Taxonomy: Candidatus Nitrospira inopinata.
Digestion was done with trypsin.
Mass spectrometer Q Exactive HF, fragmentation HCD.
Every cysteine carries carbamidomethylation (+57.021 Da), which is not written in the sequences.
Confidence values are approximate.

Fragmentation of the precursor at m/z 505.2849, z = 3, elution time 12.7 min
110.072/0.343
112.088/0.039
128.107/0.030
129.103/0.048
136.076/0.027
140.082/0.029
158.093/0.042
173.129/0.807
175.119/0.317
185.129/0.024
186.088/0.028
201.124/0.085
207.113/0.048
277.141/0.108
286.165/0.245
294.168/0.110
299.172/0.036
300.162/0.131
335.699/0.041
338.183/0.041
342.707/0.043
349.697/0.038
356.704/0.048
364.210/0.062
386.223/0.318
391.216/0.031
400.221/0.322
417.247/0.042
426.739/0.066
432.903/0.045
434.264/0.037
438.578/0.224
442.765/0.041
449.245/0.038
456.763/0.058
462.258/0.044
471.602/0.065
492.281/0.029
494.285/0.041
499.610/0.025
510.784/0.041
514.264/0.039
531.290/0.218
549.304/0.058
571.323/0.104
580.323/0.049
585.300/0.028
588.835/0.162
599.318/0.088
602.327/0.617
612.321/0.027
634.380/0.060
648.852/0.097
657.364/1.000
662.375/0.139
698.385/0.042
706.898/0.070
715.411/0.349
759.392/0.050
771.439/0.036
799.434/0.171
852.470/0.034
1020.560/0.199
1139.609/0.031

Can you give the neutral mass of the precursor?
Result 1512.833 Da; calc: (m/z − 1.00728) × 3.

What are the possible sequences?
TVHRPAHLANLER [very strong, 99%]

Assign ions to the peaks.
mz,ion
657.36,y11^2+
173.13,a2
602.33,y5
715.41,y6
110.07,immonium H
400.22,b7^2+
175.12,y1
438.58,y11^3+
531.29,y4
1020.56,y9
799.43,b7
588.84,y10^2+
662.38,b6
294.17,int HR
648.85,y11-NH3^2+
201.12,b2
706.90,y12^2+
426.74,y7^2+
471.60,y12^3+
634.38,a6
549.30,b10^2+
456.76,b8^2+
580.32,y10-NH3^2+
462.26,y8^2+
158.09,y1-NH3
417.25,y3
698.39,y6-NH3
494.29,b4
510.78,y9^2+
338.18,b3
112.09,immonium R-NH3
514.26,y4-NH3
349.70,y6-NH3^2+
771.44,a7
299.17,int LAN
852.47,y7
391.22,b7-H2O^2+
492.28,b9^2+
186.09,int AN
585.30,y5-NH3
499.61,p-NH3^3+
185.13,int LA